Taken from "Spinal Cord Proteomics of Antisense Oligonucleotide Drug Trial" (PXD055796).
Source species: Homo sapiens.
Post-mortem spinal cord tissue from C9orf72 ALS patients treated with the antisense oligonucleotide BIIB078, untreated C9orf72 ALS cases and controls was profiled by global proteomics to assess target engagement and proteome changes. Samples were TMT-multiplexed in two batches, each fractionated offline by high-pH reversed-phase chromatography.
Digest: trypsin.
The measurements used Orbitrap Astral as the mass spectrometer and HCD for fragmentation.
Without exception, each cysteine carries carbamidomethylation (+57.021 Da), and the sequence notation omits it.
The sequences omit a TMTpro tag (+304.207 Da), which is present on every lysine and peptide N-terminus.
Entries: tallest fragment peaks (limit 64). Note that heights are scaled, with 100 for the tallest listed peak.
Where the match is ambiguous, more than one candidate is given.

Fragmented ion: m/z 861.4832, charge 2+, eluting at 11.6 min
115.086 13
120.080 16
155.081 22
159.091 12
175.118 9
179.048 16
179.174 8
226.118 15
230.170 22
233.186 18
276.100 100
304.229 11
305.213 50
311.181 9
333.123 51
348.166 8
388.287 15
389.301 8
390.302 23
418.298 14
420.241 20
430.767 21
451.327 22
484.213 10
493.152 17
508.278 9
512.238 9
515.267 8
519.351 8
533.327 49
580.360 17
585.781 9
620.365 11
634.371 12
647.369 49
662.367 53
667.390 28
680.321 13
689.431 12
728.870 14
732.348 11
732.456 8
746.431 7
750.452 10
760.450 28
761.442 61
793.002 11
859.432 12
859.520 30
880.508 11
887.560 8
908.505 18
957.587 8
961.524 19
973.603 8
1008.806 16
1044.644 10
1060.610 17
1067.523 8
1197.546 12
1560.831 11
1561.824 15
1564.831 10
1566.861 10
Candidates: {"LDEVFFSEK": 0.99}
Modifications: only the fixed ones
Chemical formula: C68[13C]14H126N12[15N]4O23
Intensity explained: 34%
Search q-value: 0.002
Protein match: Proteasome subunit alpha type-4 (PSMA4, P25789)
Residues: 56-64
Organism: Homo sapiens
Observed mass: 1720.952 Da
Termini: one end was not made by the enzyme
Ion assignments:
115.086 13 ?
120.080 16 imm. F
155.081 22 ?
159.091 12 ?
175.118 9 ?
179.048 16 ?
179.174 8 ?
226.118 15 ?
230.170 22 ?
233.186 18 ?
276.100 100 ?
304.229 11 ?
305.213 50 cleaved tag
311.181 9 ?
333.123 51 ?
348.166 8 ?
388.287 15 ?
389.301 8 ?
390.302 23 a1+
418.298 14 b1+
420.241 20 ?
430.767 21 ?
451.327 22 y1+
484.213 10 ?
493.152 17 ?
508.278 9 ?
512.238 9 ?
515.267 8 ?
519.351 8 ?
533.327 49 b2+
580.360 17 y2+
585.781 9 ?
620.365 11 ?
634.371 12 a3+
647.369 49 ?
662.367 53 b3+
667.390 28 y3+
680.321 13 ?
689.431 12 ?
728.870 14 ?
732.348 11 ?
732.456 8 ?
746.431 7 ?
750.452 10 ?
760.450 28 ?
761.442 61 b4+
793.002 11 ?
859.432 12 ?
859.520 30 ?
880.508 11 a5+
887.560 8 ?
908.505 18 b5+
957.587 8 ?
961.524 19 y5+
973.603 8 ?
1008.806 16 ?
1044.644 10 ?
1060.610 17 y6+
1067.523 8 ?
1197.546 12 ?
1560.831 11 ?
1561.824 15 ?
1564.831 10 ?
1566.861 10 ?